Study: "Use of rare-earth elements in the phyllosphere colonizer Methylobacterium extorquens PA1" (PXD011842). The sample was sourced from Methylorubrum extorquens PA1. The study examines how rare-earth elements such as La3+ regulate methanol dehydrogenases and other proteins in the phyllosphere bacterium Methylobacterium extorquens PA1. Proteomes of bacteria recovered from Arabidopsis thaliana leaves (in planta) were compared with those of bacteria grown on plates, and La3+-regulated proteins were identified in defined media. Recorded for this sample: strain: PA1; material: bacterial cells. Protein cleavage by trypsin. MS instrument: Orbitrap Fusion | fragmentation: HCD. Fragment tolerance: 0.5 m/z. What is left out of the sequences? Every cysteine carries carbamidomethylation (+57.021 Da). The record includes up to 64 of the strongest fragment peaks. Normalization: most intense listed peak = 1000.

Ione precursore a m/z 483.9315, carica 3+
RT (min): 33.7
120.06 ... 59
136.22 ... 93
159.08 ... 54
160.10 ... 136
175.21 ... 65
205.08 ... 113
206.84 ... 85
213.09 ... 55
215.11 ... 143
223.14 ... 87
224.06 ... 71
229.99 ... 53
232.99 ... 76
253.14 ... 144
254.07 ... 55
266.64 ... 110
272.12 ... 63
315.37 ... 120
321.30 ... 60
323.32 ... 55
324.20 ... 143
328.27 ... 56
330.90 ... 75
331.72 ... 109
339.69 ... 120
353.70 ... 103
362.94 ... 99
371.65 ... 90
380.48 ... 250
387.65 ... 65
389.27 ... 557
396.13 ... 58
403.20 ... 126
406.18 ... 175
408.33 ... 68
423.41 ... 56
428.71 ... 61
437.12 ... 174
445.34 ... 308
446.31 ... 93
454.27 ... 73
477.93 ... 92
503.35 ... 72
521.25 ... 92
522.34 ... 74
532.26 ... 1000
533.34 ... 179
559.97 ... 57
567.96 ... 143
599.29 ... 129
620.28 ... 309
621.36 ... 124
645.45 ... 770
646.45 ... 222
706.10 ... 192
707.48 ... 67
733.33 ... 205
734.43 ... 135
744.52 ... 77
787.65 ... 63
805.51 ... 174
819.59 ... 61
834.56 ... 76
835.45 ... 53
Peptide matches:
#1 DHKPDLVLSGVNR [99%]
Mods: none
Precursor error: -0.6 ppm
Source protein: 5'-nucleotidase SurE (surE, A9VY48)
Assigned peaks:
120.06 ... 59 = ?
136.22 ... 93 = ?
159.08 ... 54 = ?
160.10 ... 136 = ?
175.21 ... 65 = y1
205.08 ... 113 = ?
206.84 ... 85 = ?
213.09 ... 55 = ?
215.11 ... 143 = ?
223.14 ... 87 = y4++
224.06 ... 71 = ?
229.99 ... 53 = ?
232.99 ... 76 = ?
253.14 ... 144 = b2
254.07 ... 55 = ?
266.64 ... 110 = ?
272.12 ... 63 = ?
315.37 ... 120 = ?
321.30 ... 60 = ?
323.32 ... 55 = y6++
324.20 ... 143 = ?
328.27 ... 56 = ?
330.90 ... 75 = ?
331.72 ... 109 = ?
339.69 ... 120 = ?
353.70 ... 103 = b6++
362.94 ... 99 = ?
371.65 ... 90 = ?
380.48 ... 250 = ?
387.65 ... 65 = ?
389.27 ... 557 = ?
396.13 ... 58 = ?
403.20 ... 126 = b7++
406.18 ... 175 = ?
408.33 ... 68 = ?
423.41 ... 56 = ?
428.71 ... 61 = ?
437.12 ... 174 = ?
445.34 ... 308 = y4
446.31 ... 93 = y4 isotope
454.27 ... 73 = ?
477.93 ... 92 = ?
503.35 ... 72 = b9++
521.25 ... 92 = ?
522.34 ... 74 = ?
532.26 ... 1000 = y5
533.34 ... 179 = y5 isotope
559.97 ... 57 = ?
567.96 ... 143 = ?
599.29 ... 129 = y11++
620.28 ... 309 = ?
621.36 ... 124 = ?
645.45 ... 770 = y6
646.45 ... 222 = y6 isotope
706.10 ... 192 = ?
707.48 ... 67 = ?
733.33 ... 205 = ?
734.43 ... 135 = ?
744.52 ... 77 = y7
787.65 ... 63 = ?
805.51 ... 174 = b7
819.59 ... 61 = ?
834.56 ... 76 = ?
835.45 ... 53 = ?